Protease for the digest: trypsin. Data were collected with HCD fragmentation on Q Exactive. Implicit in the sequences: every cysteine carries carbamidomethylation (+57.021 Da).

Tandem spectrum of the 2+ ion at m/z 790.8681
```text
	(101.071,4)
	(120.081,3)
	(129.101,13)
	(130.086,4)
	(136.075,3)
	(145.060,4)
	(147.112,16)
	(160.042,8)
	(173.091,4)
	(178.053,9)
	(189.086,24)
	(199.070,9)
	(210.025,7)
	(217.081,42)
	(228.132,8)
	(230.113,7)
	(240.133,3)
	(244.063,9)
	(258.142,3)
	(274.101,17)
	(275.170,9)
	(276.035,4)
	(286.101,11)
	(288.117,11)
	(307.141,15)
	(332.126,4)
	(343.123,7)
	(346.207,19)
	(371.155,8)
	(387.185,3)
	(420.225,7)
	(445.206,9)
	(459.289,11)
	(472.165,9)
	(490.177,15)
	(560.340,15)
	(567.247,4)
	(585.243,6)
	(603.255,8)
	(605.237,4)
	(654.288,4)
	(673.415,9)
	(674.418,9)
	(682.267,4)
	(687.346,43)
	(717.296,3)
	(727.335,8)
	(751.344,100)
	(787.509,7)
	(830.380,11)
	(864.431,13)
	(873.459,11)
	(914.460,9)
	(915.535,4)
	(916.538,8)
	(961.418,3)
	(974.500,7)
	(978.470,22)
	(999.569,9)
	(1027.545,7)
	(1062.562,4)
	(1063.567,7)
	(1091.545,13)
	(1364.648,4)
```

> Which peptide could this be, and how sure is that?
DTSGELNIPSM(+15.99)ICK [almost certain, 99%]

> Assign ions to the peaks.
129.101 y1-H2O, 130.086 y1-NH3, 145.060 int SG, 147.112 y1, 189.086 a2, 199.070 b2-H2O, 217.081 b2, 228.132 int LN, 274.101 int SGE, 286.101 b3-H2O, 307.141 y2, 332.126 int PSM(+15.99), 343.123 b4-H2O, 387.185 int SGEL, 420.225 y3, 445.206 int IPSM(+15.99), 472.165 b5-H2O, 490.177 b5, 585.243 b6-H2O, 603.255 b6, 605.237 int PSM(+15.99)IC, 654.288 y5, 687.346 y6-CH4SO, 717.296 b7, 751.344 y6, 830.380 b8, 864.431 y7, 978.470 y8, 1091.545 y9, 1364.648 y12
Probable second peptide in the scan: SEATQM(+15.99)ELLTLAQK [z=2] - 275.170 y2, 288.117 b3, 346.207 y3, 459.289 y4, 560.340 y5